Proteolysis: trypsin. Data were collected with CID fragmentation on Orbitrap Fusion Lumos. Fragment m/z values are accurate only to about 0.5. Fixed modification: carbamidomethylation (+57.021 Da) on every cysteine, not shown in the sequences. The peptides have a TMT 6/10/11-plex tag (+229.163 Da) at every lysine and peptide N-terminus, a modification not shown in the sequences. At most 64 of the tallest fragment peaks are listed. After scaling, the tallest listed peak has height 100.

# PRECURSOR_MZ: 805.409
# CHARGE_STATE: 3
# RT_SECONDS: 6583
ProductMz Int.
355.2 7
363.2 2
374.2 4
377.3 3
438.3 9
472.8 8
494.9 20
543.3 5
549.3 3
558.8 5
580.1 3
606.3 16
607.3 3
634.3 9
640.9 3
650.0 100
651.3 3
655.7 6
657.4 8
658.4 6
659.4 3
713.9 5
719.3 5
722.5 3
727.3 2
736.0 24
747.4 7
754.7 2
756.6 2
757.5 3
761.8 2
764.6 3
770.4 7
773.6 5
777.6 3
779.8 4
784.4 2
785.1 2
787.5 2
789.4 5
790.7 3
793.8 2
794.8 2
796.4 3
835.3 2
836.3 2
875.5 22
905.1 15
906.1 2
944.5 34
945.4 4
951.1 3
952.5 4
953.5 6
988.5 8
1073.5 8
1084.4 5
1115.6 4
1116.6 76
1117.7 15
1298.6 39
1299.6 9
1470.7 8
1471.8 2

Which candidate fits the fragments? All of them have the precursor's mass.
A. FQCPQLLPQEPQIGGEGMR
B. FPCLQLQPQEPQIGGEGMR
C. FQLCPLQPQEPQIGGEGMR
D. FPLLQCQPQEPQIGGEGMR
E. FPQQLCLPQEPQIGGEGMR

The answer is B. Compare the matched b and y ions: 13 for A, 18 for B, 16 for C, 15 for D and 12 for E.

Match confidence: 0.99
Fragment annotation:
y3+	363.2
y5+	549.3
y7+	719.3
y9+	944.5
y9++	472.8
y10+	1073.5
y12+	1298.6
y12++	650.0
y13++	713.9
y14++	770.4
b1+	377.3
b3+	634.3
b4+	747.4
b5+	875.5
b5++	438.3
b6+	988.5
b6++	494.9
b7+	1116.6
b10+	1470.7
b10++	736.0
b11++	784.4
b13++	905.1
y6+ or a3+	606.3
y9+ M+1	945.4
b7+ M+1	1117.7
y12+ M+1	1299.6
b10+ M+1	1471.8